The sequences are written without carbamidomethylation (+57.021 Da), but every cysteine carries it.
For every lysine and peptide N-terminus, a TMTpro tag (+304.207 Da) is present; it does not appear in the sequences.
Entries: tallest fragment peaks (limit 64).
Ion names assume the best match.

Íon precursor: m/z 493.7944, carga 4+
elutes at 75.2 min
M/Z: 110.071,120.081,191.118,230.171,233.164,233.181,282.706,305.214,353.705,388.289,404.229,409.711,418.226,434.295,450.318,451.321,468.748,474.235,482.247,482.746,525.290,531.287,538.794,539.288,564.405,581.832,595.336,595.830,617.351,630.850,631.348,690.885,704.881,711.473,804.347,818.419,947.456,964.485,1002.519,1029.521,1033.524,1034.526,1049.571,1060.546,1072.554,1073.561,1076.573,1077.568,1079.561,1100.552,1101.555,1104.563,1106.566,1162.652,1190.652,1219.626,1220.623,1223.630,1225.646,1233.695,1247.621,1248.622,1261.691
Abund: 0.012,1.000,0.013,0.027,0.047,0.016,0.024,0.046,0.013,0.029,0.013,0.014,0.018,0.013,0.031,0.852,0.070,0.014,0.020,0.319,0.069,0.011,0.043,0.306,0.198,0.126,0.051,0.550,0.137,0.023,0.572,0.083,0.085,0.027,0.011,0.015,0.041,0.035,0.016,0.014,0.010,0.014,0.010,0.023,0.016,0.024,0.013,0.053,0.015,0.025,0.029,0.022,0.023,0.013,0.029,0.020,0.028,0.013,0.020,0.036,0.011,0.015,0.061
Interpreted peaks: 451.32 -> y1 +K, 564.41 -> y2 +I, 282.71 -> y2²⁺, 711.47 -> y3 +F, 353.71 -> b3²⁺ +MNR, 418.23 -> b4²⁺ +E, 964.49 -> b5 +E, 482.75 -> b5²⁺, 1077.57 -> b6 +I, 539.29 -> b6²⁺, 1190.65 -> b7 +L, 595.83 -> b7²⁺, 1261.69 -> b8 +A, 631.35 -> b8²⁺, 704.88 -> b9²⁺ +F, 434.30 -> y1-NH3, 818.42 -> b4-NH3, 409.71 -> b4-NH3²⁺, 947.46 -> b5-NH3, 474.24 -> b5-NH3²⁺, 1060.55 -> b6-NH3, 1049.57 -> a6, 1162.65 -> a7, 1233.70 -> a8, 120.08 -> immonium F, 305.21 -> tag ion
Possible peptides:
#1 MNREEILAFIK	near certain
PTMs: only the fixed ones; Chemical formula: C77[13C]14H152N18[15N]4O23S; Cleavages seen: 8 of 10; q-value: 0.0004; From protein: Geranylgeranyl transferase type-2 subunit beta (RABGGTB, P53611); Position in protein: 66-76; Protein's organism: Homo sapiens; Precursor neutral mass: 1971.148 Da

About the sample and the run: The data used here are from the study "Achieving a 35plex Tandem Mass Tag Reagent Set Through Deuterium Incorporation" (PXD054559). Sample species: Homo sapiens. Recorded for this sample: material: cells. Digested with trypsin. The fragments were produced by HCD.